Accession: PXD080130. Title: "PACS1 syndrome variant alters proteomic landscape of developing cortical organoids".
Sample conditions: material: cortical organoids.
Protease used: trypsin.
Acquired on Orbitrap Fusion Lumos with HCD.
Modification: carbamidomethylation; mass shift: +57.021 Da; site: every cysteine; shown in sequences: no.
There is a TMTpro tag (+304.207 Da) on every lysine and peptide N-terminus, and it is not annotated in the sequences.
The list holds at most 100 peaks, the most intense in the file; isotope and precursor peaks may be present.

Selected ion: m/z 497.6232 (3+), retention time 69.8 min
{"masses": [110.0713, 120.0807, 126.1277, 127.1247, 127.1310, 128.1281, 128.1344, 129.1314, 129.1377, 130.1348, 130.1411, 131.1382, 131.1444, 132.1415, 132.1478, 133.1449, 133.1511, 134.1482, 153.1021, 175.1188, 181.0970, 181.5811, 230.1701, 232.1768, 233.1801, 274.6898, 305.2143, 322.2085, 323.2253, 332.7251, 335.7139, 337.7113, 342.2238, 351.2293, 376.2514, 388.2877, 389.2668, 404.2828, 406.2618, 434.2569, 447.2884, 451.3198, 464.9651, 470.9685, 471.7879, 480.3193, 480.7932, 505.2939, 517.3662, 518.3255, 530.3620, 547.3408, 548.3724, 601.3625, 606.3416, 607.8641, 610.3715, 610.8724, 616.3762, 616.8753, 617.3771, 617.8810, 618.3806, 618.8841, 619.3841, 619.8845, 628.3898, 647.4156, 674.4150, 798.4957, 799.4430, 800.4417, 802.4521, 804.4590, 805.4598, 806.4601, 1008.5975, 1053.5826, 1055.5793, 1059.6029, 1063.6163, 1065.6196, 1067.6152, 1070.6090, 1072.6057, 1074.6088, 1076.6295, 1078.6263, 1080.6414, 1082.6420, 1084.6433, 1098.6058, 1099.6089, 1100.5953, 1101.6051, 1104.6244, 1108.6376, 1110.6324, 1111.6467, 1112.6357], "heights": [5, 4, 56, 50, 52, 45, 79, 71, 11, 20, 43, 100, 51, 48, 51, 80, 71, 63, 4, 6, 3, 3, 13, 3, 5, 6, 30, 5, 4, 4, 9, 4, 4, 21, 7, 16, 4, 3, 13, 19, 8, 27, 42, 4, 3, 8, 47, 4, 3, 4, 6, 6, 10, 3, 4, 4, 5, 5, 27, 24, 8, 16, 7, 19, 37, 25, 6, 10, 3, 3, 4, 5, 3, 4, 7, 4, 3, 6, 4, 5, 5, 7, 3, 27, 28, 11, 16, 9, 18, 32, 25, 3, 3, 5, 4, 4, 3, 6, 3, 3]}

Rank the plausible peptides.
* ELS(+79.97)LGRK 95%
* EIS(+79.97)IGRK 5%
The sequence fits with Ile and with Leu.

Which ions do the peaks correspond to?
451.3198 [y1], 332.7251 [y3(2+)], 389.2668 [y4(2+)], 434.2569 [b1], 547.3408 [b2], 647.4156 [y3-NH3], 480.3193 [y6-H3PO4(2+)], 471.7879 [b6-H3PO4(2+)], 406.2618 [a1], 464.9651 [parent-H3PO4(3+)], 305.2143 [intact tag], 126.1277 [reporter ion], 127.1247 [reporter ion], 127.1310 [reporter ion], 128.1281 [reporter ion], 128.1344 [reporter ion], 129.1314 [reporter ion], 129.1377 [reporter ion], 130.1348 [reporter ion], 130.1411 [reporter ion], 131.1382 [reporter ion], 131.1444 [reporter ion], 132.1415 [reporter ion], 132.1478 [reporter ion], 133.1449 [reporter ion], 133.1511 [reporter ion], 134.1482 [reporter ion]

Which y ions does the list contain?
y1, y3 and y4.

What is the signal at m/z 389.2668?
What appears at m/z 389.2668 is y4(2+), namely the last 4 residues (LGRK), charge 2+.